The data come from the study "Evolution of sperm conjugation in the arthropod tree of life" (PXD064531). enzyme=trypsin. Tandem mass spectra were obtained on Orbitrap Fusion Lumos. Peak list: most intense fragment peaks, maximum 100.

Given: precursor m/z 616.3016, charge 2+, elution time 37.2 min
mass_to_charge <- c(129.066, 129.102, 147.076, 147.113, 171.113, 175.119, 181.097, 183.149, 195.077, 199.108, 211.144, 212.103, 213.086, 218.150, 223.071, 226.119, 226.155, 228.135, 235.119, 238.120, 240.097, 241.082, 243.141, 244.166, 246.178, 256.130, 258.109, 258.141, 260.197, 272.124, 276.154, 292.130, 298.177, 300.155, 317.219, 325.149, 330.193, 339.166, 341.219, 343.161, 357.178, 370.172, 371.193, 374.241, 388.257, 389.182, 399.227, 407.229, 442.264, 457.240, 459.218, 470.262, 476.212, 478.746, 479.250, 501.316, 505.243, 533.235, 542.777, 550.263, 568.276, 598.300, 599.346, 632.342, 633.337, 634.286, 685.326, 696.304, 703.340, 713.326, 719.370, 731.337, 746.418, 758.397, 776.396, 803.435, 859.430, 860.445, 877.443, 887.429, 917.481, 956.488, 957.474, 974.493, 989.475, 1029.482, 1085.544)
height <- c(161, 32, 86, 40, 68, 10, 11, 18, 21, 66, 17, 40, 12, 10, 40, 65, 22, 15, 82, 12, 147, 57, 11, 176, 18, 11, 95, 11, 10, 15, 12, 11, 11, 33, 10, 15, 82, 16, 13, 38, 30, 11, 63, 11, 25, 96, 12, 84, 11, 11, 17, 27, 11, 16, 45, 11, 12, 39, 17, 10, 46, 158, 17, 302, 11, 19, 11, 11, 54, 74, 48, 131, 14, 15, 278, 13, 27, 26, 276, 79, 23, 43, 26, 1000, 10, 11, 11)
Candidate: EQPTGSPQYPK, very strong, 99%
Calculated mass: 1230.5881 Da; Mass error: +0.5 ppm; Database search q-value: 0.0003; Measured neutral mass: 1230.589 Da; Stretches of unproven order: E1-Q2, P7-Q8
What each peak is: 129.10 y1-H2O; 147.11 y1; 171.11 internal PT-CO; 181.10 internal PT-H2O; 199.11 internal PT; 226.12 internal QP; 226.16 y2-H2O; 238.12 internal PTG-H2O; 240.10 b2-H2O; 241.08 b2-NH3; 244.17 y2; 256.13 internal PTG; 258.11 b2; 292.13 internal QY; 343.16 internal PTGS; 370.17 internal GSPQ; 389.18 internal PQY; 407.23 y3; 476.21 internal SPQY; 478.75 y9-H2O++; 542.78 y10-H2O++; 568.28 internal PTGSPQ; 632.34 y5; 719.37 y6; 776.40 y7; 859.43 y8-H2O; 877.44 y8; 956.49 y9-H2O; 957.47 y9-NH3; 974.49 y9